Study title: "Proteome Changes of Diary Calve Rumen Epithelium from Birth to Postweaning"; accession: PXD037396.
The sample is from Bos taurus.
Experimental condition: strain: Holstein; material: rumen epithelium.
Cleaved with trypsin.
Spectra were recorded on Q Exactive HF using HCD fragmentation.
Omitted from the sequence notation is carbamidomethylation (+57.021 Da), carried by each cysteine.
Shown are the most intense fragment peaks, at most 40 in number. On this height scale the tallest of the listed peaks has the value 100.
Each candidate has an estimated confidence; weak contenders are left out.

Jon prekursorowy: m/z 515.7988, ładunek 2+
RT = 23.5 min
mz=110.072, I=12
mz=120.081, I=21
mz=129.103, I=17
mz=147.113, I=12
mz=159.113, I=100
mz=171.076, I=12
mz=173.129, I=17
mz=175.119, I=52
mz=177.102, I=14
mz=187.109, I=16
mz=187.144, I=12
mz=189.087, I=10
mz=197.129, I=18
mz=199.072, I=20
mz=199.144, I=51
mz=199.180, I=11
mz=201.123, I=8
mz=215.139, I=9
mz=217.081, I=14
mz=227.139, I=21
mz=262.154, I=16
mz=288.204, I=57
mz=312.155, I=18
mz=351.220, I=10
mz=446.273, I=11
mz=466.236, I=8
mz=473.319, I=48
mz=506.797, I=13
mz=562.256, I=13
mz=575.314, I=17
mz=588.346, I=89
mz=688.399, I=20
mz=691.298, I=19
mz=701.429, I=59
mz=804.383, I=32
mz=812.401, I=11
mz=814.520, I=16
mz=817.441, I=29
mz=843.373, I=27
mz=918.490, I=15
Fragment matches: y(1) +R at 175.119, y(4) +GIK at 473.319, y(5) +D at 588.346, y(6) +I at 701.429, y(6)^2 at 351.220, y(7) +L at 814.520, b(2) +ES at 217.081, b(2)-18 at 199.072, b(3)-18 at 312.155, a(2) at 189.087, precursor-18^2 at 506.797
Call: ESLIDGIKR
Estimated confidence: 0.50
Could also be: ESILDGLKR (prob. 0.50)
I/L variants: identical fragment masses.
Apparently also in the isolation window: LTELEATVR/2 at m/z 516.29, with b(2) at 215.139, y(4) at 446.273, y(5) at 575.314, y(6) at 688.399, y(7) at 817.441, y(8) at 918.490